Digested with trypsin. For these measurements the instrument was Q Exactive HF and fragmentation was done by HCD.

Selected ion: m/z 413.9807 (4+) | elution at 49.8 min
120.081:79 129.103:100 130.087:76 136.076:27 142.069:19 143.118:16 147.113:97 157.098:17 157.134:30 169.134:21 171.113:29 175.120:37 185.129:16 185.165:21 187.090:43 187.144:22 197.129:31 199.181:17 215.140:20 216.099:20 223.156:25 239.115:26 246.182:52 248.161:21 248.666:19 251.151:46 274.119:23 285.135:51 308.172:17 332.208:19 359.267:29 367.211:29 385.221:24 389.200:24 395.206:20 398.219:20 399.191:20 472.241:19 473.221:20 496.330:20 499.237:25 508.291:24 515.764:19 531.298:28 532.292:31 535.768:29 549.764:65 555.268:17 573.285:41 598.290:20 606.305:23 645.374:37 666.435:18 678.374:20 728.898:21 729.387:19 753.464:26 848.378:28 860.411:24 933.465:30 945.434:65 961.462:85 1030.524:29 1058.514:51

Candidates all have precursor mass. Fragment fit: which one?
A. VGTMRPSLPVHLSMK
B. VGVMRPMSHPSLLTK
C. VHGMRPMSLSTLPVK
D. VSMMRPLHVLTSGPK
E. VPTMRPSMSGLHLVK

(E)

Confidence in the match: 99%
Fragment ions: [(147.113, "y1"), (246.182, "y2"), (359.267, "y3"), (496.330, "y4"), (248.666, "y4^2+"), (666.435, "y6"), (753.464, "y7"), (678.374, "y12^2+"), (728.898, "y13^2+"), (197.129, "b2"), (129.103, "y1-18"), (130.087, "y1-17"), (169.134, "a2"), (308.172, "internal-GLH"), (389.200, "internal-TMR"), (395.206, "internal-SGLH")]